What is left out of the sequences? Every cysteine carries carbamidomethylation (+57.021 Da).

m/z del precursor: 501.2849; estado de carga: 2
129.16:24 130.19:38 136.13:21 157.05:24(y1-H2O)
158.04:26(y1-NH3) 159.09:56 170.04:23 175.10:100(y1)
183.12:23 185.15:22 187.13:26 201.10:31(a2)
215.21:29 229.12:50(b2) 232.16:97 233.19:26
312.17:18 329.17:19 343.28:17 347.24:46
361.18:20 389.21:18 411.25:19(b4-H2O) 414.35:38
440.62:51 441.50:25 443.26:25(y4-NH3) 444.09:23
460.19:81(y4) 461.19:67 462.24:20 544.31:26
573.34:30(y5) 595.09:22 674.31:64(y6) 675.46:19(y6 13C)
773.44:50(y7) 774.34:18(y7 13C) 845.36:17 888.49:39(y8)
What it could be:
#1 IDVTLPSTR (0.99)
Elemental formula: C43H76N12O15
Theoretical neutral mass: 1000.5553 Da
Precursor error: -0.1 ppm
Share of listed intensity explained: 41%
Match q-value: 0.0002
Order not fixed by the main ion series: P6-T8

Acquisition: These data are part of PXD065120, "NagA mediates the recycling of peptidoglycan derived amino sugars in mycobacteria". Origin (species): Mycolicibacterium smegmatis. The sample: material: whole cells; medium: Middlebrook 7H9; time: mid-exponential phase (OD600 0.8); genotype: nagA deletion mutant. Peptides were produced with trypsin as the protease. Measured on Orbitrap Fusion. MS2 resolution: low (0.5 m/z tolerance).